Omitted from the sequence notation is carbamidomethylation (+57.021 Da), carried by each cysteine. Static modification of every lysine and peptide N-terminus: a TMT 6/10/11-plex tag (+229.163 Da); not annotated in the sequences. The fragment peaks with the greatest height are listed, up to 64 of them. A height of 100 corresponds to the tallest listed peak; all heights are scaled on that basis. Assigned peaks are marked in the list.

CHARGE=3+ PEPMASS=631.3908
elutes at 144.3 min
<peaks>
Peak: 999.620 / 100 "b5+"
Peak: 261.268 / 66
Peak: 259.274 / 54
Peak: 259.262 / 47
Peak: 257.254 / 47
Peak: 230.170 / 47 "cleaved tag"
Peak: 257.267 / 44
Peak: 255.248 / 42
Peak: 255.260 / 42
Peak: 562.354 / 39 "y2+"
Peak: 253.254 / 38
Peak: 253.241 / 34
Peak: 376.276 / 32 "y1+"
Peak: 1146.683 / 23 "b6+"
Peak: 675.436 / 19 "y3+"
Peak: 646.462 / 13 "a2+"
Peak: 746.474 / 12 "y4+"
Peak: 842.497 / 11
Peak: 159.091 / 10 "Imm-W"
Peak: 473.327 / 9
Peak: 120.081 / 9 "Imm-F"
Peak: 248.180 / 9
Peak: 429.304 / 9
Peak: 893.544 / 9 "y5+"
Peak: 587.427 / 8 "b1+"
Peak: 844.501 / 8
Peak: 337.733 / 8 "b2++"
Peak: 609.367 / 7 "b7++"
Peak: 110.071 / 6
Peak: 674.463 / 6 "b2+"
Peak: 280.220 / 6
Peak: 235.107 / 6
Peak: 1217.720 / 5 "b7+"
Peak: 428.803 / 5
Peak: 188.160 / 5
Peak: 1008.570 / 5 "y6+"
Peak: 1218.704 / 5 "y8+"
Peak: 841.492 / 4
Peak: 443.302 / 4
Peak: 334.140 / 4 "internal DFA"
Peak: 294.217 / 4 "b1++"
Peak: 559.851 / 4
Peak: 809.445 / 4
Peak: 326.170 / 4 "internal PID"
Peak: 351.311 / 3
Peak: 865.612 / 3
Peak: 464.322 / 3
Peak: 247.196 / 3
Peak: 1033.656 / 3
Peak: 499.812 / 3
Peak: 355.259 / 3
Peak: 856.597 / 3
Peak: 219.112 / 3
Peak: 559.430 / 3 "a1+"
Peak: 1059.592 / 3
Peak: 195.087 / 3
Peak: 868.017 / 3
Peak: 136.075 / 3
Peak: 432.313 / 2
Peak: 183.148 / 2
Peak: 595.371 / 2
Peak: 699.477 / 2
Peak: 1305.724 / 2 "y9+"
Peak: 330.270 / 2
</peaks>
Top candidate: KSPIDFALWK - almost certain
Modified residues: only the fixed ones
Chemical formula: C83[13C]12H149N16[15N]3O20
Monoisotopic mass: 1891.1540 Da
Matched intensity: 40%
Measured neutral mass: 1891.151 Da

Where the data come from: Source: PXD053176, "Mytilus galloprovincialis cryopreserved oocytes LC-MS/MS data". Sampled organism(s): Mytilus galloprovincialis. The sample was digested using trypsin. MS instrument: LTQ Orbitrap Elite.